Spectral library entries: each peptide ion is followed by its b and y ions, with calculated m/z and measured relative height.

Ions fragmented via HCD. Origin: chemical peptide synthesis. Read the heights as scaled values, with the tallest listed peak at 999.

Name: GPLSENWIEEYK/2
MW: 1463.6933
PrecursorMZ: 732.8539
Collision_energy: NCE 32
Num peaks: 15
147.113 300 y1
155.081 999 b2
268.166 170 b3
310.176 390 y2
355.198 80 b4
439.219 140 y3
484.240 30 b5
568.261 370 y4
681.345 260 y5
784.362 20 b7
867.425 250 y6
981.468 290 y7
1110.510 250 y8
1197.542 839 y9
1310.626 220 y10

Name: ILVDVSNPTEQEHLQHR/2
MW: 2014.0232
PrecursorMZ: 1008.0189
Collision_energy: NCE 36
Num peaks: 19
175.119 320 y1
227.175 999 b2
312.178 230 y2
326.244 120 b3
440.236 380 y3
441.271 400 b4
553.320 210 y4
637.815 190 y10++
690.379 470 y5
694.837 50 y11++
738.353 50 y12++
819.422 180 y6
947.481 230 y7
1076.523 150 y8
1177.571 120 y9
1274.624 949 y10
1388.667 210 y11
1475.699 410 y12
1574.767 90 y13

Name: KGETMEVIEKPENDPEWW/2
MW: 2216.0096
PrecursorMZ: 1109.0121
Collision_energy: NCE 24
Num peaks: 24
205.097 10 y1
315.166 50 b3
391.176 180 y2
416.214 30 b4
547.254 60 b5
617.272 799 y4
676.297 120 b6
732.299 50 y5
775.365 280 b7
800.880 100 b14++
846.342 40 y6
888.450 260 b8
913.927 420 b16++
1006.967 999 b17++
1016.454 30 y16++
1017.492 280 b9
1044.965 30 y17++
1072.437 410 y8
1145.587 390 b10
1200.532 130 y9
1329.575 70 y10
1371.682 30 b12
1442.659 40 y11
1600.752 30 b14

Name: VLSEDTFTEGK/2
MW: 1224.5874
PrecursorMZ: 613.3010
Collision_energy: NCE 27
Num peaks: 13
204.134 40 y2
213.160 280 b2
300.192 30 b3
333.177 30 y3
434.225 40 y4
507.225 20 y9++
563.767 30 y10++
581.293 20 y5
682.341 60 y6
797.368 120 y7
926.410 100 y8
1013.442 999 y9
1126.526 100 y10